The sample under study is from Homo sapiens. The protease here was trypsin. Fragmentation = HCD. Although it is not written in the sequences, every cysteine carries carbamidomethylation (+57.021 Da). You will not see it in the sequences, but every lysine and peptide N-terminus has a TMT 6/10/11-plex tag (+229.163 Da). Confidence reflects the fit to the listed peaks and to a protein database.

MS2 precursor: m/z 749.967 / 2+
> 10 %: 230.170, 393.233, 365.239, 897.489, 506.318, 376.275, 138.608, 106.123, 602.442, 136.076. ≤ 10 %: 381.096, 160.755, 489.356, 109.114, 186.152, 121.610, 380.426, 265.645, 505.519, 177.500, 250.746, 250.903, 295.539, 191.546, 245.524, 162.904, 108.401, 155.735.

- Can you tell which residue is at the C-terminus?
  K, lysine.

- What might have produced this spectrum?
  YLIYDIIK
How sure: very high, 98%
Other contenders: none

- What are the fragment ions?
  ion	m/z
imm(Y)	136.076
tag ion	230.170
a1	365.239
y1	376.275
b1	393.233
y2	489.356
b2	506.318
y3	602.442
b5	897.489

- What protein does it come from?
  mRNA-capping enzyme (RNGTT, O60942), residues 359 to 366.

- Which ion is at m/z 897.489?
  The signal at m/z 897.489 is annotated b5: the first 5 residues (YLIYD), charge 1+.